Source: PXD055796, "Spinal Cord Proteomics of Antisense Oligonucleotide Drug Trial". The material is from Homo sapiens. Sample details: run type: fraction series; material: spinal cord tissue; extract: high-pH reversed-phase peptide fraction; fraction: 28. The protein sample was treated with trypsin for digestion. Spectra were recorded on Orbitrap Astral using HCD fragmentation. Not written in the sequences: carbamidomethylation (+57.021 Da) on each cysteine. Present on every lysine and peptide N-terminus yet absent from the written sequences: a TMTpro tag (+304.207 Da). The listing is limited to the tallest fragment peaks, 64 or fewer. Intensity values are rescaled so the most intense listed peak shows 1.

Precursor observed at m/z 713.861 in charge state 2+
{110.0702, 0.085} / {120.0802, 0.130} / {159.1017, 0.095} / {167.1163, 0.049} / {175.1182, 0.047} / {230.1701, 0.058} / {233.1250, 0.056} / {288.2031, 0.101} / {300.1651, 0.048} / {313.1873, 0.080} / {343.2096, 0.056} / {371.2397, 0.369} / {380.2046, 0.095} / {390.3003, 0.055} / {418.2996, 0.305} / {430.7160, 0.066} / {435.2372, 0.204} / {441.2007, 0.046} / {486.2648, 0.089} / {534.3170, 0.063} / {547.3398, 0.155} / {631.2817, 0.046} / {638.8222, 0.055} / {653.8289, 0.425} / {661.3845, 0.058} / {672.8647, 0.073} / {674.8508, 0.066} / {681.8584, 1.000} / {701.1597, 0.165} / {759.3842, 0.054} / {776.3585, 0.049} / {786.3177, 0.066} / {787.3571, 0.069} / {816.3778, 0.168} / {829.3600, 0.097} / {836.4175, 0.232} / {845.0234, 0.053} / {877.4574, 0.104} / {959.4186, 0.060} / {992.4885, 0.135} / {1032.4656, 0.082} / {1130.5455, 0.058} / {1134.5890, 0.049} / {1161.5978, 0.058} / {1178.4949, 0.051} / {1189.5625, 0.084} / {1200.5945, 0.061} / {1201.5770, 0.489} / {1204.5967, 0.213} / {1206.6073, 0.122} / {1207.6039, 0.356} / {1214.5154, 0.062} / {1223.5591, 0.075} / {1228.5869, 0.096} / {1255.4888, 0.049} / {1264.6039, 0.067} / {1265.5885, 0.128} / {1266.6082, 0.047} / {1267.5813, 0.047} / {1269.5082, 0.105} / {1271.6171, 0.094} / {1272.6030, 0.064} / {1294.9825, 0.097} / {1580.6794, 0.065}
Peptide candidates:
1) IENESDM[+15.9949]IR (fairly confident, 90%)
PTMs: oxidation on M7; Molecular formula: C52[13C]7H100N14[15N]2O22S; Bond coverage: 7 of 8; Organism: Homo sapiens
Fragment ions: 175.1182 -> y1 +R | 288.2031 -> y2 +I | 435.2372 -> y3 +M[+15.9949] | 418.2996 -> b1 +I | 547.3398 -> b2 +E | 661.3845 -> b3 +N | 877.4574 -> b5 +ES | 992.4885 -> b6 +D | 371.2397 -> y3-CH4SO | 486.2648 -> y4-CH4SO | 390.3003 -> a1 | 681.8584 -> precursor-CH4SO^2